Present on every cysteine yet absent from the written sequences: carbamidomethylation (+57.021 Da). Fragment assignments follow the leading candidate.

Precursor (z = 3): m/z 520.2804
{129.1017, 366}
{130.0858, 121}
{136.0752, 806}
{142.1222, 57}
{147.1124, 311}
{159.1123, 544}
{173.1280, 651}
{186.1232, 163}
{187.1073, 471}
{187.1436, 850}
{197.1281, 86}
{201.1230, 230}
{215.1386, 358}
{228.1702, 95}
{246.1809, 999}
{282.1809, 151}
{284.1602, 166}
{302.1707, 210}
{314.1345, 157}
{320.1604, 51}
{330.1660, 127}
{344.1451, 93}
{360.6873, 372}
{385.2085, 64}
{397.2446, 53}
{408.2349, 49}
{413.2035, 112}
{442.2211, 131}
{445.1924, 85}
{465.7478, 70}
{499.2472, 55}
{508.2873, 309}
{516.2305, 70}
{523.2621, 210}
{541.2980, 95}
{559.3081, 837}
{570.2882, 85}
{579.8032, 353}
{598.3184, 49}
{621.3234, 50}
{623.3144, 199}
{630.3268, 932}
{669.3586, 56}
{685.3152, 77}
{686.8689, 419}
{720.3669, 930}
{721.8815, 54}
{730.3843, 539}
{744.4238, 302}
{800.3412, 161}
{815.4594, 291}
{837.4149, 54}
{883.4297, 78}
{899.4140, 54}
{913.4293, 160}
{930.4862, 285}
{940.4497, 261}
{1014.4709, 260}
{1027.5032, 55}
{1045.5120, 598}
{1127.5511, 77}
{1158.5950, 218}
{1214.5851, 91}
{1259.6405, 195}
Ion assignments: 129.10 [y1-H2O], 130.09 [y1-NH3], 147.11 [y1], 159.11 [a2], 173.13 [internal SI-CO], 186.12 [internal GK], 187.11 [b2], 187.14 [internal IT-CO], 197.13 [internal IT-H2O], 201.12 [internal SI], 215.14 [internal IT], 228.17 [y2-H2O], 246.18 [y2], 282.18 [b3-H2O], 284.16 [internal SIT-H2O], 302.17 [internal SIT], 314.13 [internal PTD], 330.17 [internal TLD], 344.15 [internal LDD], 408.23 [y8++], 413.20 [internal PTDV], 445.19 [internal TLDD], 465.75 [y9++], 523.26 [y10++], 541.30 [y5-H2O], 559.31 [y5], 579.80 [y11++], 621.32 [y12-H2O++], 630.33 [y12++], 686.87 [y13++], 730.38 [y14++], 744.42 [y7], 815.46 [y8], 930.49 [y9], 1027.50 [y10-H2O], 1045.51 [y10], 1158.60 [y11], 1259.64 [y12]
Rank 1: VSITLDDAGKPTDVK [firm, 99%]
Calculated monoisotopic mass: 1557.8250 Da | Precursor mass error: -3.6 ppm | Share of listed intensity explained: 72% | Backbone bonds with an ion: 11 of 14 | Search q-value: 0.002

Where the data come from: Taxonomy: Methanococcus maripaludis. The study identifies proteins that interact with the nickel metallochaperones HypA and HypB in the methanogen Methanococcus maripaludis. Strep-tagged HypA or HypB was overexpressed in M. maripaludis and affinity purified, and co-purifying proteins were identified by LC-MS/MS. Recorded for this sample: material: Strep-Tactin affinity-purified protein complexes. Peptides were generated by digestion with trypsin. The peptides were measured on Orbitrap Fusion Lumos.